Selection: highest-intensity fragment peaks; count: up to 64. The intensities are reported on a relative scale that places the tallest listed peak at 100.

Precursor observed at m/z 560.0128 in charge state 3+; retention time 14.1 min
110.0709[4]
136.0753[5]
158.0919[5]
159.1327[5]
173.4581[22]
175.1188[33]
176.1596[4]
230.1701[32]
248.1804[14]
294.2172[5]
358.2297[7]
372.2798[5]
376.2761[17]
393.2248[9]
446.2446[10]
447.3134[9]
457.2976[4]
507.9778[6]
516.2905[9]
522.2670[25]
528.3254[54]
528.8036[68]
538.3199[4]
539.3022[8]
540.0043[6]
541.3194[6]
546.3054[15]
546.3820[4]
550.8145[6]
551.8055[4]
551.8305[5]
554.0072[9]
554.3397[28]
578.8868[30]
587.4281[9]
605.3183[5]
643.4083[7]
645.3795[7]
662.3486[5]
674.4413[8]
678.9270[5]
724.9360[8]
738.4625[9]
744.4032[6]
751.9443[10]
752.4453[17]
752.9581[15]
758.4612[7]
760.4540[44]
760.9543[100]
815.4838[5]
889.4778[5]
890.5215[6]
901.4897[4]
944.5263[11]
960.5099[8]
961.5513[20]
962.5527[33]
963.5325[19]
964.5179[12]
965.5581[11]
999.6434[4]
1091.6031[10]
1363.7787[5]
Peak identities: 175.1188 = y1; 393.2248 = y3; 522.2670 = y4; 1091.6031 = y7; 546.3054 = y7^2+; 587.4281 = b1; 294.2172 = b1^2+; 578.8868 = b4^2+; 643.4083 = b5^2+; 678.9270 = b6^2+; 158.0919 = y1-NH3; 554.0072 = parent-H2O^3+; 554.3397 = parent-NH3^3+; 230.1701 = cleaved tag
Best hit: (+229.16)-K(+229.16)PK(+229.16)DEAFR
Match confidence: 95%
Other candidates: n/a
Mods: a TMT 6/10/11-plex tag on the N-terminus, a TMT 6/10/11-plex tag on K1 and a TMT 6/10/11-plex tag on K3
Cleavages seen: 5 of 7
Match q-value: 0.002
Measured neutral mass: 1677.017 Da
Stretches of unproven order: P2-D4

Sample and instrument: The biological material was derived from Homo sapiens. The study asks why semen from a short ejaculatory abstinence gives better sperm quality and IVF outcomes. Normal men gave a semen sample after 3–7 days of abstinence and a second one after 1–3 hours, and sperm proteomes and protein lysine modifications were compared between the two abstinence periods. Recorded for this sample: material: sperm from semen; clinical group: normal. Enzymatic digestion was performed using trypsin. Instrument = Orbitrap Fusion; fragmentation = HCD.